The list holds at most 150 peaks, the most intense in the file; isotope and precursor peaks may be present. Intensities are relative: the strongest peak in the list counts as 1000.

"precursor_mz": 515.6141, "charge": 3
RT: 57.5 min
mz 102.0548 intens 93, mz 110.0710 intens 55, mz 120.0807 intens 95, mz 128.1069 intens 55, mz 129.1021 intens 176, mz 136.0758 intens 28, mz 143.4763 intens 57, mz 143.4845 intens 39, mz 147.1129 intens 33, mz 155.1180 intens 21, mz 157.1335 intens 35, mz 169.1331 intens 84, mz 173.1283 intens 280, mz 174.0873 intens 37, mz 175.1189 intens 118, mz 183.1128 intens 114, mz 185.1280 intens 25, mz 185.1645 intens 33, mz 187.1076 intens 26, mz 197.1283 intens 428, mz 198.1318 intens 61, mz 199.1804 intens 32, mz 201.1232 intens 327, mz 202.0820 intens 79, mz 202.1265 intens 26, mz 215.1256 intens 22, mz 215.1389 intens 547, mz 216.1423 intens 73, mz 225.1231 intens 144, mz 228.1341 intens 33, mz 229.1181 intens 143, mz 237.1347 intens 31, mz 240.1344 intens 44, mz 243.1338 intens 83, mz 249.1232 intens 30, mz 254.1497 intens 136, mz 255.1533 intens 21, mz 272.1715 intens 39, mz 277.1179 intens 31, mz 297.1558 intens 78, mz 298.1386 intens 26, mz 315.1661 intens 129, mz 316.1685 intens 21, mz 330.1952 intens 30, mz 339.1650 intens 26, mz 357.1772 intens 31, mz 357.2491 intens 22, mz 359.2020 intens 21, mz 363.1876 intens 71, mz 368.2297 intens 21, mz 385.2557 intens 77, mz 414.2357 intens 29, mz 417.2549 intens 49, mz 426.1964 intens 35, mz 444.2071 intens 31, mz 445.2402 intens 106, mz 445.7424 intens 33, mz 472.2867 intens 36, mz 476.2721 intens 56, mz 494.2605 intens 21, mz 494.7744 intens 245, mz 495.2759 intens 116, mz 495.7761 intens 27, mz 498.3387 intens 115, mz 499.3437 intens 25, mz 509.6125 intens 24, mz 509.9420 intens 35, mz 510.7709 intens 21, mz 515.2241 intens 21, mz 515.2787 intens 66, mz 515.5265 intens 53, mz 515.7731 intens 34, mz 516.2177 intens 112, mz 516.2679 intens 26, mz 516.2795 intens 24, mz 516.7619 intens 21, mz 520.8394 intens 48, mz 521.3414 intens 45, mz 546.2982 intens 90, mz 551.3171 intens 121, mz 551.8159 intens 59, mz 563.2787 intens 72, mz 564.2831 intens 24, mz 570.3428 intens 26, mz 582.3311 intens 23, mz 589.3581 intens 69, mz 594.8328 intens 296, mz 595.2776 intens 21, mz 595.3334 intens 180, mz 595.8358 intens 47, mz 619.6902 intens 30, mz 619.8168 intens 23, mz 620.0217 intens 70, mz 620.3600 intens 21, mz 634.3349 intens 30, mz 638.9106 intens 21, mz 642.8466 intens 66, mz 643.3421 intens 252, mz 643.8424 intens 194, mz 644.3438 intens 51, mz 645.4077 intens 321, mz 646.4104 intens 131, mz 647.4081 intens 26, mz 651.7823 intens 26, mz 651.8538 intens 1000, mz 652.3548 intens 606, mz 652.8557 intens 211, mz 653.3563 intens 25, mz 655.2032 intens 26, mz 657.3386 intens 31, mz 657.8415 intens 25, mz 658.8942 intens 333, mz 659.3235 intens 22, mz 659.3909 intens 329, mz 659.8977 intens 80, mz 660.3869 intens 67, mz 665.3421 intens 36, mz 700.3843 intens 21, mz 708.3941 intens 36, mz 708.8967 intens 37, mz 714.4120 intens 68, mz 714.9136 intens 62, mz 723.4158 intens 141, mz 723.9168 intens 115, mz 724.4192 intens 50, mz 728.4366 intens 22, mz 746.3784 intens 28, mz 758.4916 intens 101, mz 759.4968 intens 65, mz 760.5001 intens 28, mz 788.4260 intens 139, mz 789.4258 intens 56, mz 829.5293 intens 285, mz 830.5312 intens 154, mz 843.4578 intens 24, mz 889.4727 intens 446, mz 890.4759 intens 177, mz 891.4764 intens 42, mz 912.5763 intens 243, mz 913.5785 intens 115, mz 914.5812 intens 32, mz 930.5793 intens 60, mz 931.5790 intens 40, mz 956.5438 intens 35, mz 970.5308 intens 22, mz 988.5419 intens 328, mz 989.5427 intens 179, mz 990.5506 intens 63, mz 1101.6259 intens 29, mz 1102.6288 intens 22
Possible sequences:
1) (ac)-SLNSIVTELENKR | 0.85
PTMs: acetylation on the N-terminus
Formula: C65H113N19O24
Calculated monoisotopic mass: 1543.8206 Da
Precursor mass error: -0.1 ppm
Explained intensity: 55%
Source protein: Chromosome condensation protein dpy-27 (dpy-27, P48996)
Residues: 380-392
Organism: Caenorhabditis elegans
Stretches of unproven order: N11-K12
Labelled peaks: 651.8538 y11^2, 652.3548 y11^2 iso1, 215.1389 a2, 889.4727 y7, 988.5419 y8, 201.1232 int(SI), 594.8328 y10^2, 173.1283 int(SI-CO), 643.3421 y11-NH3^2, 494.7744 y8^2, 652.8557 y11^2 iso2, 643.8424 y11-NH3^2 iso1, 595.3334 y10^2 iso1, 989.5427 y8 iso1, 890.4759 y7 iso1, 225.1231 b2-H2O, 788.4260 y6, 315.1661 int(LNS), 551.3171 y9^2, 175.1189 y1, 495.2759 y8^2 iso1, 183.1128 int(SI-H2O), 445.2402 y7^2, 102.0548 a1, 546.2982 y4, 243.1338 b2, 202.0820 int(NS), 297.1558 int(LNS-H2O), 216.1423 a2 iso1, 642.8466 y11-H2O^2, 990.5506 y8 iso2, 551.8159 y9^2 iso1, 789.4258 y6 iso1, 644.3438 y11-NH3^2 iso2, 417.2549 y3, 595.8358 y10^2 iso2, 891.4764 y7 iso2, 708.8967 y12^2 iso1, 174.0873 int(NS-CO), 708.3941 y12^2, 426.1964 b4-H2O, 509.9420 parent-NH3^3, 228.1341 int(LN), 445.7424 y7^2 iso1, 357.1772 b3, 444.2071 b4, 330.1952 y5^2, 1101.6259 y9, 414.2357 int(NSIV), 495.7761 y8^2 iso2, 202.1265 int(SI) iso1, 339.1650 b3-H2O, 653.3563 y11^2 iso3, 509.6125 parent-H2O^3, 970.5308 y8-H2O, 1102.6288 y9 iso1, 316.1685 int(LNS) iso1

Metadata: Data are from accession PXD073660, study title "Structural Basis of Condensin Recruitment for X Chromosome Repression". organism=Caenorhabditis elegans. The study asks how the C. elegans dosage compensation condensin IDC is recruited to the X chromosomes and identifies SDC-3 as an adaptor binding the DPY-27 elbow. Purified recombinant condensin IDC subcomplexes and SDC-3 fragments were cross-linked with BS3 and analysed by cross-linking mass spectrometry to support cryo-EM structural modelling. The enzyme used for digestion was trypsin. MS instrument: Orbitrap Ascend.